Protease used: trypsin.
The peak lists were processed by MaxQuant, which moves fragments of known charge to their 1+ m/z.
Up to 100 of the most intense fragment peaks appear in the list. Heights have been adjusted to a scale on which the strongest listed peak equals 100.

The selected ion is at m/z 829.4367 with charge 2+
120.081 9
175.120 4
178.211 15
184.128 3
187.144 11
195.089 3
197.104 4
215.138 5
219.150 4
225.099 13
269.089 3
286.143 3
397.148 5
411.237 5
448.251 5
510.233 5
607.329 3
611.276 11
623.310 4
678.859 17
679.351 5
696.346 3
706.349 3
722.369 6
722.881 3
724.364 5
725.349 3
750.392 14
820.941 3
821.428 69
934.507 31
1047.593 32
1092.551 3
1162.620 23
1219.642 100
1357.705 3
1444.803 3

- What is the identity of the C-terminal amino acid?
  R, that is, arginine.

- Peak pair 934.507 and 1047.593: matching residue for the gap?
  For a gap of 113.086, the match is leucine or isoleucine (L/I), with residue mass 113.084.

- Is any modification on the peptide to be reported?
  No, none.

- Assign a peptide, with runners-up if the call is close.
  TLSHGDLIATVNNFR
Est. probability: 99%
Could also be: none

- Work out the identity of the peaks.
  175.120 [y1]; 750.392 [y6]; 821.428 [y7]; 934.507 [y8]; 1047.593 [y9]; 1162.620 [y10]; 1219.642 [y11]; 678.859 [y12++]; 722.369 [y13++]; 215.138 [b2]; 611.276 [b6]; 724.364 [b7]; 706.349 [b7-H2O]; 187.144 [a2]; 195.089 [int(HG)]; 197.104 [int(SH-CO)]; 225.099 [int(SH)]; 397.148 [int(SHGD)]; 120.081 [imm. F]

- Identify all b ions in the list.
  b2, b6 and b7.

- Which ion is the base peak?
  Peak m/z 1219.642 -> y11: the last 11 residues (GDLIATVNNFR), charge 1+.

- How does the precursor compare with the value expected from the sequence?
  We calculate m/z 829.4365, so the error is +0.3 ppm.

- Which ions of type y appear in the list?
  y1, y6, y7, y8, y9, y10, y11, y12 and y13.